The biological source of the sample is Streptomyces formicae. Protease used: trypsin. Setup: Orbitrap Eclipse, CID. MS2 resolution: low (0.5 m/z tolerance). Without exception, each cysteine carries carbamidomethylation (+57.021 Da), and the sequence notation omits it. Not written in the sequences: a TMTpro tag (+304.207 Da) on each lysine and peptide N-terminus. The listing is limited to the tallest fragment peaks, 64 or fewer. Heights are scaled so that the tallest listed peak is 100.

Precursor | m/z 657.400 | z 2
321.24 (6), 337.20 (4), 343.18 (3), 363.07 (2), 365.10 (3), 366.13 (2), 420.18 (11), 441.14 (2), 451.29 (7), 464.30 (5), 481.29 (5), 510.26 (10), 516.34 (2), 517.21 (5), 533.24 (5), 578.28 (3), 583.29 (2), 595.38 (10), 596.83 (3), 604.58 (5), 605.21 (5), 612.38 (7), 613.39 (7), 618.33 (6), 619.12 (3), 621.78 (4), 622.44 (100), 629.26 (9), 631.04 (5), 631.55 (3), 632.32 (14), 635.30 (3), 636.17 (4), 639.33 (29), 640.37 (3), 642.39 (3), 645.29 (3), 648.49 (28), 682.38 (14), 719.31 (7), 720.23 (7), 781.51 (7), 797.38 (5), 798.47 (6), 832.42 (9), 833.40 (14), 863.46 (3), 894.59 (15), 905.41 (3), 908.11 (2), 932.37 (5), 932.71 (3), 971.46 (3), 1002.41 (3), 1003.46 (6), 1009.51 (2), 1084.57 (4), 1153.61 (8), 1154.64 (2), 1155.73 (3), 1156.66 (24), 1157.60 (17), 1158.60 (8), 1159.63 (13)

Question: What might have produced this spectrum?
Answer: DLVSGSK - 99%

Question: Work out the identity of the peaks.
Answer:
648.49 prec-H2O++
894.59 y6
632.32 b3
682.38 y4
420.18 b1
595.38 y3
719.31 b4
451.29 y1
781.51 y5
533.24 b2
863.46 b6
578.28 y3-NH3

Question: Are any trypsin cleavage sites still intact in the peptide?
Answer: There are none.

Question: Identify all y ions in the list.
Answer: y1, y3, y4, y5 and y6.

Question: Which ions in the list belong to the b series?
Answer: b1, b2, b3, b4 and b6.

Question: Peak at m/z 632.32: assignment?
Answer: The peak at m/z 632.32 comes from b3, that is, the first 3 residues (DLV), charge 1+.